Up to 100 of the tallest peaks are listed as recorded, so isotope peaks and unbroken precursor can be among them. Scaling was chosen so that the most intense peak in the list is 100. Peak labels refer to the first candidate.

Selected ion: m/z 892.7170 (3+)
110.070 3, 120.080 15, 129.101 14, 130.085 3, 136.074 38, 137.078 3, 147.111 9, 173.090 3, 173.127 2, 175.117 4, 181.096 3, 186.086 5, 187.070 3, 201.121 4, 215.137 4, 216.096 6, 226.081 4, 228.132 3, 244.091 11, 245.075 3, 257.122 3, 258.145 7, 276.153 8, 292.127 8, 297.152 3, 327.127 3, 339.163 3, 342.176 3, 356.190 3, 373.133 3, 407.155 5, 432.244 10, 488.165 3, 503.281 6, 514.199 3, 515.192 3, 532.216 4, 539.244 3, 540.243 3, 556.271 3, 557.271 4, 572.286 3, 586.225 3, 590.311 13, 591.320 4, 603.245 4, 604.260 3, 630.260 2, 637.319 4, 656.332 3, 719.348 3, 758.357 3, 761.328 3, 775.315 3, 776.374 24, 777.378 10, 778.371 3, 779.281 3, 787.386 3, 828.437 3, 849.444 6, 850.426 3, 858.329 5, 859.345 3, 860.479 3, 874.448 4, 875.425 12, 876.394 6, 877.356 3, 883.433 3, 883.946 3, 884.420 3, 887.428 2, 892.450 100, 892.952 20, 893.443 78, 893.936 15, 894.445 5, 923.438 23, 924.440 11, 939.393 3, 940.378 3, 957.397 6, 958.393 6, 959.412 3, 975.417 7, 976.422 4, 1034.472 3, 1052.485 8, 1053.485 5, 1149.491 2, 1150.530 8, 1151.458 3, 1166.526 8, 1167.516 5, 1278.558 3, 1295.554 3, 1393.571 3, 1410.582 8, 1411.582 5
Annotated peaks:
- y(1) +K, 147.111
- y(2) +E, 276.153
- y(4) +GV, 432.244
- y(5) +A, 503.281
- y(6) +S, 590.311
- y(7) +E, 719.348
- y(8) +G, 776.374
- y(9) +F, 923.438
- y(10) +E, 1052.485
- y(11) +N, 1166.526
- y(12) +E, 1295.554
- y(13) +D, 1410.582
- b(2) +AT, 173.090
- b(6), 532.216
- b(7) +A, 603.245
- b(9) +GD, 775.315
- b(11) +TV, 975.417
- y(1)-H2O, 129.101
- y(1)-NH3, 130.085
- y(2)-H2O, 258.145
- y(8)-H2O, 758.357
- y(10)-H2O, 1034.472
- y(11)-NH3, 1149.491
- y(12)-NH3, 1278.558
- y(13)-NH3, 1393.571
- y(14)-NH3(2+), 761.328
- b(6)-H2O, 514.199
- b(6)-NH3, 515.192
- b(7)-NH3, 586.225
- b(10)-H2O, 858.329
- b(11)-H2O, 957.397
- b(11)-NH3, 958.393
- internal-TV-CO, 173.127
- internal-NA, 186.086
- internal-GE, 187.070
- internal-TV, 201.121
- internal-TGG, 216.096
- internal-AGV, 228.132
- internal-QD, 244.091
- internal-DE, 245.075
- internal-YQ, 292.127
- internal-QDE, 373.133
- internal-YQD, 407.155
- imm(F), 120.080
- imm(Y), 136.074
- imm(Y)+i, 137.078
- y(6)+i, 591.320
- y(8)+i, 777.378
- y(9)+i, 924.440
- b(11)+i, 976.422
- y(10)+i, 1053.485
- y(13)+i, 1411.582
Potential peptides:
- ATGGMNAGDTVYQDENEFGESAGVEK | 99%
PTMs: none
Formula: C110H166N30O46S
Mass error: -0.1 ppm
Matched intensity: 49%
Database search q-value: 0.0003

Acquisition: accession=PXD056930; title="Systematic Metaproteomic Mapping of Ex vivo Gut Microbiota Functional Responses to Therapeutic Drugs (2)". Sample conditions: organism: human gut metagenome; material: feces (ex vivo cultured gut microbiota). Digestion protease: trypsin. Acquired on Orbitrap Exploris 480 with HCD.